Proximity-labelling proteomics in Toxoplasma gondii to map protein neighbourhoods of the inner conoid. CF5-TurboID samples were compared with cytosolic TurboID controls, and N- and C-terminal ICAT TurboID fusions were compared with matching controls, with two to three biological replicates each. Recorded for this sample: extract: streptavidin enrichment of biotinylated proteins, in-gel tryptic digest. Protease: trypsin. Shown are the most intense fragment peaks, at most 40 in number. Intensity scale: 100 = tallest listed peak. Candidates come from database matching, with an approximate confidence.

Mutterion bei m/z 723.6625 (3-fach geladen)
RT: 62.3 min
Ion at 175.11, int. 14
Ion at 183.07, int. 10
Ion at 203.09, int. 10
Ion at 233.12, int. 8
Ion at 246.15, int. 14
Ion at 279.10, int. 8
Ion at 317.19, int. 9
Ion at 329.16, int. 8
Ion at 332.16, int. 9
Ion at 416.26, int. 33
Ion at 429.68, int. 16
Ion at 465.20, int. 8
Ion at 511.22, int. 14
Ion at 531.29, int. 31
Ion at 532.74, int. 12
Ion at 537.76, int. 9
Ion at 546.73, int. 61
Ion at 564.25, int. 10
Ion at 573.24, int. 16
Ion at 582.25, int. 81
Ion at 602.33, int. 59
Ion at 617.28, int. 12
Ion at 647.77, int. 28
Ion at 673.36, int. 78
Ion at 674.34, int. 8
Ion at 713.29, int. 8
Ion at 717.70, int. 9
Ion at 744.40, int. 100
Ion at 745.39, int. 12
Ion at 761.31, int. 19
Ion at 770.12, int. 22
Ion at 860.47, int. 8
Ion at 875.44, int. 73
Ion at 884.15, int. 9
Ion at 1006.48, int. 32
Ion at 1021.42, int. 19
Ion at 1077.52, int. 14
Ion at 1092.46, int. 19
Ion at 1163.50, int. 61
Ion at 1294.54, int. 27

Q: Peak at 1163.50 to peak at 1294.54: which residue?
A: Gap: 131.04 | Match: methionine (M) | Residue mass: 131.04

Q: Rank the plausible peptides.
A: ADRDESSPYAAMMAAADVAAR
Certainty: almost certain, 99%

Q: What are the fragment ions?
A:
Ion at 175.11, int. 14 [?]
Ion at 183.07, int. 10 [?]
Ion at 203.09, int. 10 [AM internal]
Ion at 233.12, int. 8 [?]
Ion at 246.15, int. 14 [y2]
Ion at 279.10, int. 8 [?]
Ion at 317.19, int. 9 [y3]
Ion at 329.16, int. 8 [?]
Ion at 332.16, int. 9 [PYA internal]
Ion at 416.26, int. 33 [y4]
Ion at 429.68, int. 16 [b8^2+]
Ion at 465.20, int. 8 [?]
Ion at 511.22, int. 14 [b9^2+]
Ion at 531.29, int. 31 [y5]
Ion at 532.74, int. 12 [?]
Ion at 537.76, int. 9 [?]
Ion at 546.73, int. 61 [b10^2+]
Ion at 564.25, int. 10 [?]
Ion at 573.24, int. 16 [?]
Ion at 582.25, int. 81 [b11^2+]
Ion at 602.33, int. 59 [y6]
Ion at 617.28, int. 12 [?]
Ion at 647.77, int. 28 [b12^2+]
Ion at 673.36, int. 78 [y7]
Ion at 674.34, int. 8 [?]
Ion at 713.29, int. 8 [b13^2+]
Ion at 717.70, int. 9 [?]
Ion at 744.40, int. 100 [y8]
Ion at 745.39, int. 12 [?]
Ion at 761.31, int. 19 [b7]
Ion at 770.12, int. 22 [?]
Ion at 860.47, int. 8 [?]
Ion at 875.44, int. 73 [y9]
Ion at 884.15, int. 9 [?]
Ion at 1006.48, int. 32 [y10]
Ion at 1021.42, int. 19 [b9]
Ion at 1077.52, int. 14 [y11]
Ion at 1092.46, int. 19 [b10]
Ion at 1163.50, int. 61 [b11]
Ion at 1294.54, int. 27 [b12]

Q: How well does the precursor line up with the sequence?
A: The error is +1.4 ppm, given a calculated m/z of 723.6615.

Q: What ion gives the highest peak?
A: Assignment for m/z 744.40: y8, i.e. the last 8 residues (AAADVAAR), charge 1+.

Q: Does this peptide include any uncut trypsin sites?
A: Missed sites: 1, after R3.